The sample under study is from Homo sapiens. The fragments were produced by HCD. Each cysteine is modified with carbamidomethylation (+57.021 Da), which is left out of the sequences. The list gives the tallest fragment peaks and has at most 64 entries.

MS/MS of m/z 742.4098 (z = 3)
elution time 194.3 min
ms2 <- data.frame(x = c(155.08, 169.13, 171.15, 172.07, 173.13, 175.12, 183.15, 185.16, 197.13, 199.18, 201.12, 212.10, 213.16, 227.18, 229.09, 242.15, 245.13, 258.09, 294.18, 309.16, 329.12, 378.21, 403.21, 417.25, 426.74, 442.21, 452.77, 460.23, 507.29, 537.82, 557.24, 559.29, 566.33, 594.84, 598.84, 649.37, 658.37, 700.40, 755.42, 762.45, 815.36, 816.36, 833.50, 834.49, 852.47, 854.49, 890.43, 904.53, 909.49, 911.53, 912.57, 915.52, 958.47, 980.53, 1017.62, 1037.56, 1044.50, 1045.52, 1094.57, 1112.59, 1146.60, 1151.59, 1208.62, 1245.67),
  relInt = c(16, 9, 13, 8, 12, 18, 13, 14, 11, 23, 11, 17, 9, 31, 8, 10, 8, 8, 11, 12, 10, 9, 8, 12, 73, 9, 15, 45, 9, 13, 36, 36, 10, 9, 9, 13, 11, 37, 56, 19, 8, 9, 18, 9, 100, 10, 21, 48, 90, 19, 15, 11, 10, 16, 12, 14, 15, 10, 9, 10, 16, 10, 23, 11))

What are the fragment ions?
{"y1": 175.12, "y5": 403.21, "y6": 460.23, "y7": 559.29, "y8": 658.37, "y9": 755.42, "y9^2+": 378.21, "y10": 852.47, "y10^2+": 426.74, "y11": 909.49, "y12": 980.53, "y13": 1037.56, "y14": 1094.57, "y15": 1151.59, "y16": 1208.62, "b6": 507.29, "b8": 649.37, "b9": 762.45, "b10": 833.50, "b11": 904.53, "b12": 1017.62, "a2": 171.15, "internal GP": 155.08, "internal PV-CO": 169.13, "internal GGG": 172.07, "internal PV": 197.13, "internal GPG": 212.10, "internal GGGG": 229.09, "internal ALG": 242.15, "internal PPV": 294.18, "internal GPGP": 309.16}

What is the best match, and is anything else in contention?
VVGPGPAAIAALGGGGAGPPVVGGGGGR (near certain, 99%)

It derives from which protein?
Oxysterol-binding protein 1 (OSBP, P22059), residues 9 to 36.

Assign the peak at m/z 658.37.
The ion y8 gives the peak at m/z 658.37; it corresponds to the last 8 residues (VVGGGGGR), charge 1+.

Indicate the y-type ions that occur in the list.
y1, y5, y6, y7, y8, y9, y10, y11, y12, y13, y14, y15 and y16.